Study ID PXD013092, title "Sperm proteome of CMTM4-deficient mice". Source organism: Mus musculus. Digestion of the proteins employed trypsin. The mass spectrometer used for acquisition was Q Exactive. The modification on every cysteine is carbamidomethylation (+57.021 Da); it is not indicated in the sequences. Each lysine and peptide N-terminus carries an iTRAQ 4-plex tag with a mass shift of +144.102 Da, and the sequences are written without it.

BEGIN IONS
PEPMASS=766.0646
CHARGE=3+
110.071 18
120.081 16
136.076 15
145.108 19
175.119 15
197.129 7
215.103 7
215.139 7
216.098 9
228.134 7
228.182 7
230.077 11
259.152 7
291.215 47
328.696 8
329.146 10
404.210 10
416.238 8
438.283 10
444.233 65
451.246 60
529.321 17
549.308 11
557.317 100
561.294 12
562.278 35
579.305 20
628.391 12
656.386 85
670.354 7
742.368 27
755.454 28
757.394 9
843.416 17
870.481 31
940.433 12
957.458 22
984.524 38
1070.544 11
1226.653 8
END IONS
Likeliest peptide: NGQLVVDNLEINTYQCK
ID confidence: 0.99
PTMs: only the fixed ones
Elemental formula: C93[13C]6H162N26[15N]2O32S
Monoisotopic mass: 2295.1773 Da
Mass error: -2.3 ppm
Backbone bonds with an ion: 14 of 16
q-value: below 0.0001
Protein match: Glyceraldehyde-3-phosphate dehydrogenase, testis-specific (Gapdhs, Q64467)
Position in protein: 167-183
Organism: Mus musculus
Measured neutral mass: 2295.172 Da
Residues the ladder does not order: G2-Q3, L9-E10
Fragment ions:
| m/z | ion |
|---|---|
| 291.215 | y1 |
| 451.246 | y2 |
| 579.305 | y3 |
| 742.368 | y4 |
| 843.416 | y5 |
| 957.458 | y6 |
| 1070.544 | y7 |
| 259.152 | b1 |
| 444.233 | b3 |
| 557.317 | b4 |
| 656.386 | b5 |
| 755.454 | b6 |
| 870.481 | b7 |
| 984.524 | b8 |
| 1226.653 | b10 |
| 561.294 | y3-H2O |
| 562.278 | y3-NH3 |
| 940.433 | y6-NH3 |
| 416.238 | a3 |
| 529.321 | a4 |
| 628.391 | a5 |
| 215.103 | VD internal |
| 216.098 | NT internal |
| 228.134 | NL internal |
| 230.077 | DN internal |
| 329.146 | VDN internal |
| 136.076 | immonium Y |
| 145.108 | whole tag |